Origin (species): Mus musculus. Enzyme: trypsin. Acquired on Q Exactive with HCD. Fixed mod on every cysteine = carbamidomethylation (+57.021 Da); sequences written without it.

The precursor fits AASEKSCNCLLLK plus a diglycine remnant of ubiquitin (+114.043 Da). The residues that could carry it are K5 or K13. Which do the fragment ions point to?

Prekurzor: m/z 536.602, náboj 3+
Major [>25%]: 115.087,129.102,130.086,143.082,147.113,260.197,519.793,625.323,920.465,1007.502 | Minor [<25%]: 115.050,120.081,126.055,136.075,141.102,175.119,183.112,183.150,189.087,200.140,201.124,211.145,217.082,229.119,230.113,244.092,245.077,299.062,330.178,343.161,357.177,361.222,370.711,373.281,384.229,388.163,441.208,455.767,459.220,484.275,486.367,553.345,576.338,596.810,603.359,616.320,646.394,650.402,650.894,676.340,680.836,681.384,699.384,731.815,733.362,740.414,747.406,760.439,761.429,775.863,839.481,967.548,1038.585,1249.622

With the modification on K5 there is a fit to y1 at 147.113, y2 at 260.197 and y8 at 1007.502; with it on K13 there is not. Assigned site K5: AASEK[GG]SCNCLLLK.

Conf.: almost certain
Matched peaks: a2 115.087 | y1-18 129.102 | y1-17 130.086 | b2 143.082 | y1 147.113 | internal SE-28 189.087 | internal SE 217.082 | b3 230.113 | y2 260.197 | internal K[GG]S 330.178 | y3 373.281 | internal NCL 388.163 | internal SEK[GG]-18 441.208 | internal SEK[GG] 459.220 | y4 486.367 | y9-18^2 616.320 | y9^2 625.323 | y5 646.394 | y10-18^2 680.836 | y11^2 733.362 | y6 760.439 | y7 920.465 | y8 1007.502